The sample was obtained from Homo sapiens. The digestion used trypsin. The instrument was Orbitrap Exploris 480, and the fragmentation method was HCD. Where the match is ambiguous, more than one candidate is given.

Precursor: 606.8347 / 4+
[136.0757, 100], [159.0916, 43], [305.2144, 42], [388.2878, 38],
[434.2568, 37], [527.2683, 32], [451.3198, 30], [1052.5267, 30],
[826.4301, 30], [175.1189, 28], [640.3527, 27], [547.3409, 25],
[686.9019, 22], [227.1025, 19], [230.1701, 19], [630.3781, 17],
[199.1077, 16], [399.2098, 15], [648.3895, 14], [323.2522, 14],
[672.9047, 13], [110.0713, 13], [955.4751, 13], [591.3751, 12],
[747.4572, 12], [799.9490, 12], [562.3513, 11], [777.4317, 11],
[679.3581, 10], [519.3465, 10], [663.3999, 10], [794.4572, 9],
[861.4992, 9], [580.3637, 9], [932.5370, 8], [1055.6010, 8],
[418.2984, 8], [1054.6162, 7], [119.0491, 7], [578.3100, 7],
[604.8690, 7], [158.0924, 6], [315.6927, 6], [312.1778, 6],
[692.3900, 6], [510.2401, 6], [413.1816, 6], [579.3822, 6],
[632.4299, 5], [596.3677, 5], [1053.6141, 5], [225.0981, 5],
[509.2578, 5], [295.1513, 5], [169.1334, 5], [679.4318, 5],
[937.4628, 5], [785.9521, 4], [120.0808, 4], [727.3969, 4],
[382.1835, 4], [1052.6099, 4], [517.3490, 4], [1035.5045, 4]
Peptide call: [TMTpro]-EITEK[TMTpro]YPEWLQSHR
Est. probability: 99%
Runners-up: none in contention
PTMs: a TMTpro tag on the N-terminus and a TMTpro tag on K5
Elemental formula: C98[13C]14H172N24[15N]4O31
Precursor error: +0.1 ppm
Matched intensity: 69%
From protein: Peroxisomal biogenesis factor 19 (PEX19, P40855)
Position in protein: 194-207
Precursor neutral mass: 2423.310 Da
Order not fixed by the main ion series: K5-Y6
Annotated peaks:
175.12  y1
312.18  y2
399.21  y3
527.27  y4
640.35  y5
826.43  y6
955.48  y7
1052.53  y8
434.26  b1
547.34  b2
648.39  b3
777.43  b4
686.90  b6++
799.95  b8++
158.09  y1-NH3
295.15  y2-NH3
382.18  y3-NH3
509.26  y4-H2O
510.24  y4-NH3
937.46  y7-H2O
1035.50  y8-NH3
630.38  b3-H2O
596.37  b5-H2O++
519.35  a2
199.11  internal PE-CO
225.10  internal SH
227.10  internal PE
413.18  internal PEW
562.35  internal EK[TMTpro]
663.40  internal TEK[TMTpro]
110.07  immonium H
136.08  immonium Y
159.09  immonium W
305.21  whole tag